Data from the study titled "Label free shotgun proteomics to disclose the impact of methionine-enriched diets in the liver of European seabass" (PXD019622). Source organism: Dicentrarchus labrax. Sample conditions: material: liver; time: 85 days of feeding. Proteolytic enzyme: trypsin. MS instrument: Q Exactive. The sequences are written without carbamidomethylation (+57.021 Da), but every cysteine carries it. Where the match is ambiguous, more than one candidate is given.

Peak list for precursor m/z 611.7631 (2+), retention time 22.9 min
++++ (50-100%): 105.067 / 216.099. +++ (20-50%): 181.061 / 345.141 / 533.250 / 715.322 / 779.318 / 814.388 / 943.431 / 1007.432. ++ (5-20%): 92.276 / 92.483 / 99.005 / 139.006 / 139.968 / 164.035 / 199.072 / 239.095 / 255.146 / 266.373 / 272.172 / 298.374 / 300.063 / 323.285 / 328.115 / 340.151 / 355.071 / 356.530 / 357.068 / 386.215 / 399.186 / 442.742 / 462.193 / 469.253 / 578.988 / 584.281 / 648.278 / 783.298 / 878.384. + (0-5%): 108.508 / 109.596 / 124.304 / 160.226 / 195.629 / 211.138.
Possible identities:
1. SQEVMDM[Oxidation]NPR | 99%
Chemical formula: C47H79N15O19S2; Theoretical neutral mass: 1221.5118 Da; Mass error: -0.1 ppm; Share of listed intensity explained: 64%; Taxon: Dicentrarchus labrax; Precursor neutral mass: 1221.512 Da
What each peak is: b2-NH3+ at 199.072, b2+ at 216.099, y2-NH3+ at 255.146, y2+ at 272.172, b3-NH3+ at 328.115, b3+ at 345.141, y3+ at 386.215, y4-CH4SO+ at 469.253, y4+ at 533.250, y5-CH4SO+ at 584.281, y5+ at 648.278, y6-CH4SO+ at 715.322, y6+ at 779.318, y7-CH4SO+ at 814.388, y7+ at 878.384, y8-CH4SO+ at 943.431, y8+ at 1007.432